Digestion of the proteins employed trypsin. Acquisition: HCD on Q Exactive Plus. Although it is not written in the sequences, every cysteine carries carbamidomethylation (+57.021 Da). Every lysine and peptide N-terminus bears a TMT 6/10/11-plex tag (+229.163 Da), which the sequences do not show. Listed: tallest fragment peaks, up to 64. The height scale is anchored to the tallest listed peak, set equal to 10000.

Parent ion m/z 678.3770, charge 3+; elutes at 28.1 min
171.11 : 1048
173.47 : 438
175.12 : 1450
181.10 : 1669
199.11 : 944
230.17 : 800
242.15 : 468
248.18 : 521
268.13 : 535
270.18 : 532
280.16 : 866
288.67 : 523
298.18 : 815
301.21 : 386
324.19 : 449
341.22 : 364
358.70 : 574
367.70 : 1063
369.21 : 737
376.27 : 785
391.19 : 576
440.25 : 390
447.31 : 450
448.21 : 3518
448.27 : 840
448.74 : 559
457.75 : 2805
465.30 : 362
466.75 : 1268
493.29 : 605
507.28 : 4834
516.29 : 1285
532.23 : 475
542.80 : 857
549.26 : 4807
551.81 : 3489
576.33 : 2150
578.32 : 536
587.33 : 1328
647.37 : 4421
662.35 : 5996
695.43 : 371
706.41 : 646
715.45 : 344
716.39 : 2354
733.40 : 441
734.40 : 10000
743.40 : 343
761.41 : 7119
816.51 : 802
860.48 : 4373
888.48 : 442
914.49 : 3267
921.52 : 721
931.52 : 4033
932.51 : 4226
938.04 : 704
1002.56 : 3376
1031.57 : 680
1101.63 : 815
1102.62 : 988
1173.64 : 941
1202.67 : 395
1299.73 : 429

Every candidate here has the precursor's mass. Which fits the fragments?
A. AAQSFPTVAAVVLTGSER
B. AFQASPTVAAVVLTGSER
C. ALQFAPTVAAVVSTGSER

Candidate B: AFQASPTVAAVVLTGSER.

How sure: very strong, 99%
Annotated peaks:
internal VA: 171.11
y1: 175.12
internal PT-H2O: 181.10
internal PT: 199.11
tag ion: 230.17
internal VAA: 242.15
internal AVV: 270.18
internal PTV-H2O: 280.16
internal PTV: 298.18
b1: 301.21
internal VAAV: 341.22
internal PTVA: 369.21
y3: 391.19
internal PTVAA: 440.25
y4: 448.21
b2: 448.27
y9-NH3++: 457.75
y5-NH3: 532.23
y11-NH3++: 542.80
y5: 549.26
b3: 576.33
b4: 647.37
y6: 662.35
a5: 706.41
b5-H2O: 716.39
b5: 734.40
y7-H2O: 743.40
y7: 761.41
y8: 860.48
b7-H2O: 914.49
y9: 931.52
b7: 932.51
y10: 1002.56
b8: 1031.57
y11: 1101.63
b9: 1102.62
b10: 1173.64
y12: 1202.67
y13: 1299.73